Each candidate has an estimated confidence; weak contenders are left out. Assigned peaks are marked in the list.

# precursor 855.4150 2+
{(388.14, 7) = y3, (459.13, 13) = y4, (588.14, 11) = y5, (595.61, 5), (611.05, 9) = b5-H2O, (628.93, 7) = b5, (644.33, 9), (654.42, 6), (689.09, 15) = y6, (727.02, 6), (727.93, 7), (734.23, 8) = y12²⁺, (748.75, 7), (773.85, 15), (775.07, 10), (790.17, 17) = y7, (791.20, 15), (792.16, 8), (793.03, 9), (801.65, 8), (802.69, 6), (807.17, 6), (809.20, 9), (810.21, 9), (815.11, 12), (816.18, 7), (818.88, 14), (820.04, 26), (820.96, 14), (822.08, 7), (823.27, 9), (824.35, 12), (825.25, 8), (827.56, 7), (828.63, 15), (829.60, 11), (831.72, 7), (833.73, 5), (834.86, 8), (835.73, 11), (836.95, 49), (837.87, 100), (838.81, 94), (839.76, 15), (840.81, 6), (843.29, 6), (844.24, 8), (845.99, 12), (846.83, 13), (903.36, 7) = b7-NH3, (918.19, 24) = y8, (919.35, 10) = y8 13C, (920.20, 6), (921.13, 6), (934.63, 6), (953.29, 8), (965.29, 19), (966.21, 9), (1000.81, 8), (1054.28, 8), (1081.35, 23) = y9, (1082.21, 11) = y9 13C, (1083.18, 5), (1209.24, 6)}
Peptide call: ELEEQYQTTEAQLK, firm
Chemical formula: C73H116N18O29
Monoisotopic mass: 1708.8156 Da
Error: -0.1 ppm
Matched intensity: 19%
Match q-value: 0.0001
Measured neutral mass: 1708.815 Da
Order taken from the database: E1-L2, E3-Q5, Q12-K14

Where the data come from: The proteins had been digested by trypsin. The spectra were recorded with CID fragmentation. Fragments were measured at unit resolution, so match them within 0.5 m/z.